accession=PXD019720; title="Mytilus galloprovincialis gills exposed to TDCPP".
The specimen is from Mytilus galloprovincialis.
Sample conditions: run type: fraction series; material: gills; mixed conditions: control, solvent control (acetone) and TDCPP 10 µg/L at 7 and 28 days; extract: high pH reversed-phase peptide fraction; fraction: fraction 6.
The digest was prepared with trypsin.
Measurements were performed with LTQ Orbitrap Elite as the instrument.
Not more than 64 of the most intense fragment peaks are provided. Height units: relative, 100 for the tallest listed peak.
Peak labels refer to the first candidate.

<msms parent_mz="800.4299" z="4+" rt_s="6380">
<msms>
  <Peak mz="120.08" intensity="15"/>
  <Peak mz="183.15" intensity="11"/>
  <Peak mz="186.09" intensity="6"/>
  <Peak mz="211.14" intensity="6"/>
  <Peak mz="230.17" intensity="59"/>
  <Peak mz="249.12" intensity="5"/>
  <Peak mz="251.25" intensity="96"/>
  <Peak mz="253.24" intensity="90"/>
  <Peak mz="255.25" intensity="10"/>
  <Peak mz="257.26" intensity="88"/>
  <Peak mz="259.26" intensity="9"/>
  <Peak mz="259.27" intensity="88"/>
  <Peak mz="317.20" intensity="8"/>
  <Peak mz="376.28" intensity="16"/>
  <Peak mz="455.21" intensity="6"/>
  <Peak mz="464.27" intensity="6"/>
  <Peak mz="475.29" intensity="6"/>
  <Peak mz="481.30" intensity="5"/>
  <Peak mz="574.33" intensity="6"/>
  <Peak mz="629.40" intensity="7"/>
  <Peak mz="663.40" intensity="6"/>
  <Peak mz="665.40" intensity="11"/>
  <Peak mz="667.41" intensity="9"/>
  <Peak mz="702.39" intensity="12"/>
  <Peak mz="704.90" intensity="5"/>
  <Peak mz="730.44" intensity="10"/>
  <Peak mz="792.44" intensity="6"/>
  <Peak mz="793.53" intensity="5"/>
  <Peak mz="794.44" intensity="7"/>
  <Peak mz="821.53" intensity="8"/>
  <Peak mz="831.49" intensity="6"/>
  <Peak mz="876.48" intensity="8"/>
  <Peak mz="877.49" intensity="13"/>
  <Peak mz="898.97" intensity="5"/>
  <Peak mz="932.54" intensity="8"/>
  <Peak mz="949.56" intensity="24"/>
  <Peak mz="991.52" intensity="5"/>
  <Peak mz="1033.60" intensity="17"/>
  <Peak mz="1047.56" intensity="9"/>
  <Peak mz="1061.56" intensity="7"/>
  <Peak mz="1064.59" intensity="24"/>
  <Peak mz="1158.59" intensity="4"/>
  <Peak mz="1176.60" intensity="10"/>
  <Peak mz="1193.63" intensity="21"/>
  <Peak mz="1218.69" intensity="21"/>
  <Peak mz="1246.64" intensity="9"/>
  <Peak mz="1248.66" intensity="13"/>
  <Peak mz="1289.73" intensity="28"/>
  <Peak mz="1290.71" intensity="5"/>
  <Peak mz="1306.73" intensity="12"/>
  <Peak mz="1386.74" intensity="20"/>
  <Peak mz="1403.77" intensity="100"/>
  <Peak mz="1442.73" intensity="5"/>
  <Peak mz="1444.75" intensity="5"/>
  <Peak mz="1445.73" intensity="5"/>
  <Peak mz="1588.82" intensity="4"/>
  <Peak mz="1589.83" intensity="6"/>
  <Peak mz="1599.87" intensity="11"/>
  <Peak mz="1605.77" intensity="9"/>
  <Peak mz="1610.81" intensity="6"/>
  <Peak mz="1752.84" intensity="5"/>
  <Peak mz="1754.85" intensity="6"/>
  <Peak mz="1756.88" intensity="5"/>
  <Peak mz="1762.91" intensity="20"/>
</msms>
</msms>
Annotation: 376.28 = y(1); 949.56 = y(6); 475.29 = y(6)++; 1064.59 = y(7); 1193.63 = y(8); 1306.73 = y(9); 1403.77 = y(10); 702.39 = y(10)++; 1762.91 = y(14); 317.20 = b(1); 464.27 = b(2); 821.53 = b(3); 1033.60 = b(5); 574.33 = b(6)++; 1218.69 = b(7); 1289.73 = b(8); 629.40 = y(3)-NH3; 730.44 = y(4)-NH3; 831.49 = y(5)-NH3; 932.54 = y(6)-NH3; 1047.56 = y(7)-NH3; 1176.60 = y(8)-NH3; 1386.74 = y(10)-NH3; 793.53 = a(3); 455.21 = internal-PLED; 120.08 = F immonium; 230.17 = cleaved tag
Top hit: [+229.1629]-SFK[+229.1629]PDNAAFSSGQPLEDTTTNRK[+229.1629] (prob. 0.99)
Modified residues: a TMT 6/10/11-plex tag on the N-terminus, a TMT 6/10/11-plex tag on K3 and a TMT 6/10/11-plex tag on K23 | Chemical formula: C131[13C]12H227N34[15N]3O45 | Mass error: -0.6 ppm | Explained intensity: 45% | Bond coverage: 14 of 22 | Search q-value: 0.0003 | Source protein: Uncharacterized protein (MGAL_10B032242, A0A8B6H2U4) | Residues: 327-349 | Taxon: Mytilus galloprovincialis | Neutral mass: 3197.690 Da | Order taken from the database: P4-D5, S10-Q13, T18-R22